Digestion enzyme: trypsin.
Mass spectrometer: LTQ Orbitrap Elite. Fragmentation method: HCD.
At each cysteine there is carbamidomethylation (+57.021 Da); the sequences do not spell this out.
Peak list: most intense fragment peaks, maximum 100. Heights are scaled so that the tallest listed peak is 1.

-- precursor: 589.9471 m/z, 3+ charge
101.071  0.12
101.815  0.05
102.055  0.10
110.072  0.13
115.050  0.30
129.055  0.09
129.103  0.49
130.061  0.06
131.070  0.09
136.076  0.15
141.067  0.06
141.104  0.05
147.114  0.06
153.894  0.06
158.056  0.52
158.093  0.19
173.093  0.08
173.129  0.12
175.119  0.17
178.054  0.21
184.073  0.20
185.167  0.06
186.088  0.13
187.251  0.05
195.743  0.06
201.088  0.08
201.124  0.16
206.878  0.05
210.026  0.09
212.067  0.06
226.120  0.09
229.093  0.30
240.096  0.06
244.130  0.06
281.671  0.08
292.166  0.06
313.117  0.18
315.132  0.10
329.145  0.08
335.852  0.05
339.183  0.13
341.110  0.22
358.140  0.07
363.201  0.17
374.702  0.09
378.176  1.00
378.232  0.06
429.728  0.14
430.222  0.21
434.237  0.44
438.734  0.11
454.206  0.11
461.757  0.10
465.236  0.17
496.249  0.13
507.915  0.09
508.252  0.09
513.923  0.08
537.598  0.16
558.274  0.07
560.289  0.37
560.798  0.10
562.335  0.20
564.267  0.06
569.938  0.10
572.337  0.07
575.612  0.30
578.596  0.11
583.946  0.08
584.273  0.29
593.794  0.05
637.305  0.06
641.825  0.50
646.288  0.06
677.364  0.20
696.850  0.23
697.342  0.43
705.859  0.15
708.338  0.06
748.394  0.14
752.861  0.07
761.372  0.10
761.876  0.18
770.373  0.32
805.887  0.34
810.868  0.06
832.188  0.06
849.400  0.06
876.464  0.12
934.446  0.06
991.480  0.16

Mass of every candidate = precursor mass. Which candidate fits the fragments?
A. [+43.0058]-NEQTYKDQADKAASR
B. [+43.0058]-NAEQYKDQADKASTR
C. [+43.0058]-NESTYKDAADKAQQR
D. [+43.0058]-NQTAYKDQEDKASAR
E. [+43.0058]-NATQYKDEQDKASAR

Select B ([+43.0058]-NAEQYKDQADKASTR). b and y ions matched: 3 for A, 21 for B, 3 for C, 3 for D and 5 for E.

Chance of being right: 0.90
Annotated peaks: y1 +R 175.119, y3 +ST 363.201, y4 +A 434.237, y5 +K 562.335, y5^2+ 281.671, y6 +D 677.364, y6^2+ 339.183, y7 +A 748.394, y7^2+ 374.702, y8 +Q 876.464, y8^2+ 438.734, y9 +D 991.480, y9^2+ 496.249, y10^2+ +K 560.289, y11^2+ +Y 641.825, y12^2+ +Q 705.859, y13^2+ +E 770.373, y13^3+ 513.923, y14^2+ +A 805.887, y14^3+ 537.598, b1 +[+43.0058]-N 158.056, b2 +A 229.093, b3 +E 358.140, y1-17 158.093, y8-18^2+ 429.728, y8-17^2+ 430.222, y12-18^2+ 696.850, y12-17^2+ 697.342, y13-18^2+ 761.372, b2-17 212.067, b3-17 341.110, a1 130.061, parent-18^3+ 583.946, parent-17^3+ 584.273, internal AE-28 173.093, internal AE 201.088, internal KD 244.130, internal YK 292.166, internal DQA 315.132, internal AEQ 329.145, imm. Q 101.071, imm. E 102.055, imm. Y 136.076, y13-18^2+ isotope 761.876